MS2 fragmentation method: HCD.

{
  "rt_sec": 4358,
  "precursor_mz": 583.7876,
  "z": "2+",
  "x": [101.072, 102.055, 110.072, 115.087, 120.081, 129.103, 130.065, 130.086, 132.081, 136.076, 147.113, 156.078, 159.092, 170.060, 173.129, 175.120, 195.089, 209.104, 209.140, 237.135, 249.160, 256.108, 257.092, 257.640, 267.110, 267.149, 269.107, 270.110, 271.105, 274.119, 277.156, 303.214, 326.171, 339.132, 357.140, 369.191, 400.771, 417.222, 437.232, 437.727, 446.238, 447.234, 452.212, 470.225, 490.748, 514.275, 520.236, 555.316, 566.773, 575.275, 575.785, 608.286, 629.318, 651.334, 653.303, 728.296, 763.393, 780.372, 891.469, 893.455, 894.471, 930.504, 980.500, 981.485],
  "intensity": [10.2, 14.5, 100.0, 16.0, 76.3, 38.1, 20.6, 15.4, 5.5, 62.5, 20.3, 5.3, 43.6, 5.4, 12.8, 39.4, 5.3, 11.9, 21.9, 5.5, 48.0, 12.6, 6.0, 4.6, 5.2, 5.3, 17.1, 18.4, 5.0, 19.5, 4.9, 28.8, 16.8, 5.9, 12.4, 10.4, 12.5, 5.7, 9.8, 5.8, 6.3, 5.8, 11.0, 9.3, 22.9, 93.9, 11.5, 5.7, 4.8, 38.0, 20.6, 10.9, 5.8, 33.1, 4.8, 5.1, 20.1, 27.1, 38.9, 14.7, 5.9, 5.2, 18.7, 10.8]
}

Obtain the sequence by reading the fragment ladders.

The precursor's neutral mass is 1165.561 Da, given m/z 583.7876 and charge 2+.

y ladder from the C-terminus, baseline water + proton = 19.018:
y1 175.120: +156.102 = R
y ion 417.222: +242.102 = perhaps N + Q (order unknown)
y ion 514.275: +97.053 = P
y ion 651.334: +137.059 = H
y ion 780.372: +129.038 = a mass that would fit E
y ion 893.455: +113.083 = L/I
y ion 980.500: +87.045 = S
Final y -> MH+: 186.07 = W

For the b series, read from the N-terminus and start from a proton (1.007):
b2 274.119: +273.112 = perhaps C(+57.02) + L/I, or S + W (order unknown)
b ion 653.303: +379.184 = a stretch of undetermined residues

From these steps alone: WSL<129.038>HP<242.102>R. Read L as L or I.

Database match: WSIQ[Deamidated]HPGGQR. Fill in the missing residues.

The gap of 129.038 is Q[Deamidated], calculated 129.043.
The gap of 242.102 is GGQ, calculated 242.102.
Calculated mass 1165.563 Da; observed 1165.561 Da.

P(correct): 99%
Labelled peaks: 175.120 -> y1; 417.222 -> y4; 514.275 -> y5; 257.640 -> y5 2+; 651.334 -> y6; 326.171 -> y6 2+; 780.372 -> y7; 893.455 -> y8; 447.234 -> y8 2+; 980.500 -> y9; 490.748 -> y9 2+; 274.119 -> b2; 653.303 -> b5; 256.108 -> b2-H2O; 369.191 -> b3-H2O; 575.275 -> precursor-NH3 2+; 267.110 -> int(Q[Deamidated]H); 101.072 -> Q immonium; 110.072 -> H immonium; 159.092 -> W immonium